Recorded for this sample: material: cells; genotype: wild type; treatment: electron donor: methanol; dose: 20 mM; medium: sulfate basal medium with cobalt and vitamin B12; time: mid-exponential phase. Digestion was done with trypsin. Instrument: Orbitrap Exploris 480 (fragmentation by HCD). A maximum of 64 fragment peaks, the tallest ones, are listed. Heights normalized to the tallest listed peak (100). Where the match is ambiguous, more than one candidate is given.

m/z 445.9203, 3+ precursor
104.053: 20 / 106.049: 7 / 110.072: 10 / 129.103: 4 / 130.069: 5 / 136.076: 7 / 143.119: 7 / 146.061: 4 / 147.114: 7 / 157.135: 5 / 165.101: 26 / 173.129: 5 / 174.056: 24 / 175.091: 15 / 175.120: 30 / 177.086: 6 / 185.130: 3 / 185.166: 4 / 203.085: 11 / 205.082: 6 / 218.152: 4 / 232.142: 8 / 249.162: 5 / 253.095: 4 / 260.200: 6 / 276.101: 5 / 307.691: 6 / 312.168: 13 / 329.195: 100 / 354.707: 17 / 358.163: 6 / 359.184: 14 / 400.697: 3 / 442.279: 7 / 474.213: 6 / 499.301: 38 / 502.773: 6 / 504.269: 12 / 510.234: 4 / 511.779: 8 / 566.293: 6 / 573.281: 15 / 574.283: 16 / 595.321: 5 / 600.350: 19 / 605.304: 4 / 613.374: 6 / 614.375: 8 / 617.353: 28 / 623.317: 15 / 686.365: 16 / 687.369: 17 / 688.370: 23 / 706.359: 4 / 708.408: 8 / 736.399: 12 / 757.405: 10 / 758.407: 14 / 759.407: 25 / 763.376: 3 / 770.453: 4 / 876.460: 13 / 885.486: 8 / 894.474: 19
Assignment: LSLHDGLTGLPGR
Reliability: firm, 99%
Other contenders: -
Precursor error: +6.3 ppm; Explained intensity: 47%; Bonds covered: 10 of 12
What each peak is:
104.053: 20 "?" / 106.049: 7 "?" / 110.072: 10 "imm H" / 129.103: 4 "?" / 130.069: 5 "?" / 136.076: 7 "?" / 143.119: 7 "?" / 146.061: 4 "?" / 147.114: 7 "?" / 157.135: 5 "?" / 165.101: 26 "y3(2+)" / 173.129: 5 "a2" / 174.056: 24 "?" / 175.091: 15 "?" / 175.120: 30 "y1" / 177.086: 6 "?" / 185.130: 3 "?" / 185.166: 4 "?" / 203.085: 11 "?" / 205.082: 6 "?" / 218.152: 4 "?" / 232.142: 8 "y2" / 249.162: 5 "?" / 253.095: 4 "int HD" / 260.200: 6 "?" / 276.101: 5 "?" / 307.691: 6 "?" / 312.168: 13 "y3-17" / 329.195: 100 "y3" / 354.707: 17 "?" / 358.163: 6 "?" / 359.184: 14 "?" / 400.697: 3 "?" / 442.279: 7 "y4" / 474.213: 6 "?" / 499.301: 38 "y5" / 502.773: 6 "y10-18(2+)" / 504.269: 12 "?" / 510.234: 4 "?" / 511.779: 8 "y10(2+)" / 566.293: 6 "b5" / 573.281: 15 "?" / 574.283: 16 "?" / 595.321: 5 "a6" / 600.350: 19 "y6" / 605.304: 4 "b6-18" / 613.374: 6 "?" / 614.375: 8 "?" / 617.353: 28 "?" / 623.317: 15 "b6" / 686.365: 16 "?" / 687.369: 17 "?" / 688.370: 23 "?" / 706.359: 4 "?" / 708.408: 8 "a7" / 736.399: 12 "b7" / 757.405: 10 "?" / 758.407: 14 "?" / 759.407: 25 "?" / 763.376: 3 "?" / 770.453: 4 "y8" / 876.460: 13 "b9-18" / 885.486: 8 "y9" / 894.474: 19 "b9"